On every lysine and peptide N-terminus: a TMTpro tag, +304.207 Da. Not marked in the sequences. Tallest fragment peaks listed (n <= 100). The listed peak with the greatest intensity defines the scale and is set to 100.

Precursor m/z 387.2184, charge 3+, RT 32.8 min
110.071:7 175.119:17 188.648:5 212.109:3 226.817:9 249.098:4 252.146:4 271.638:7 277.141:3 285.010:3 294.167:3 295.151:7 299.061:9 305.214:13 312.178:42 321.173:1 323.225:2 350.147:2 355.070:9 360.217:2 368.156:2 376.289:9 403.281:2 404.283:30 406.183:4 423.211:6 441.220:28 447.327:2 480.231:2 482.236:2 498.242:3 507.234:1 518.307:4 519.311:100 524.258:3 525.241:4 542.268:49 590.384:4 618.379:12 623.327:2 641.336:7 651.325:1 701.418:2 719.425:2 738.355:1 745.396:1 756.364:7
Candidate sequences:
- VDVTEHR | 0.99
Modifications: only the fixed ones
Elemental formula: C43[13C]7H83N13[15N]2O16
Calculated mass: 1158.6318 Da
Precursor mass error: +1.4 ppm
Cleavages seen: 6 of 6
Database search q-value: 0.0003
Species: Bdellovibrio bacteriovorus
Peak labels: 110.07 imm. H, 175.12 y1, 212.11 y3-H2O²⁺, 271.64 y4²⁺, 294.17 y2-H2O, 295.15 y2-NH3, 305.21 whole tag, 312.18 y2, 321.17 y5²⁺, 350.15 int(TEH-H2O), 368.16 int(TEH), 376.29 a1, 404.28 b1, 423.21 y3-H2O, 441.22 y3, 519.31 b2, 524.26 y4-H2O, 525.24 y4-NH3, 542.27 y4, 590.38 a3, 618.38 b3, 623.33 y5-H2O, 641.34 y5, 701.42 b4-H2O, 719.43 b4, 738.36 y6-H2O, 756.36 y6

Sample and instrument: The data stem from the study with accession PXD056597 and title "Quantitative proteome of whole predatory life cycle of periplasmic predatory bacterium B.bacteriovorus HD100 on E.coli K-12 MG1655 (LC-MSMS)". Organism(s): Bdellovibrio bacteriovorus HD100. Experimental condition: strain: HD100 and K-12 MG1655; material: cell pellet; genotype: wild type; medium: Ca/HEPES buffer. Digestion protease: trypsin. The spectra were recorded on Orbitrap Fusion Lumos.